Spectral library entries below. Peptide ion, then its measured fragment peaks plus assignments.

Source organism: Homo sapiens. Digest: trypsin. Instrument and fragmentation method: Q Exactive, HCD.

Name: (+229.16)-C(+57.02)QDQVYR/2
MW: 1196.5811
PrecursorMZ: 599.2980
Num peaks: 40
136.076 27 immonium Y
158.092 11 y1-NH3
173.149 5
175.119 46 y1
188.159 4
206.092 4
230.170 59 tag ion
244.092 11
321.155 15 y2-NH3
338.182 4 y2
349.183 44
362.205 4 a1
372.151 8 internal QDQ
376.275 9
390.200 9 b1
425.264 10
446.245 8
518.260 8 b2
565.310 37 y4
566.343 9
566.843 100
569.338 13
590.346 12
590.839 23
591.332 8
633.285 39 b3
733.349 5 a4
761.343 34 b4
849.522 27
860.411 14 b5
974.553 4
975.552 10
977.564 10
978.565 12
1025.554 8
1039.570 14
1040.461 14
1040.573 26
1041.462 33
1043.580 17
Confidence in the match: confident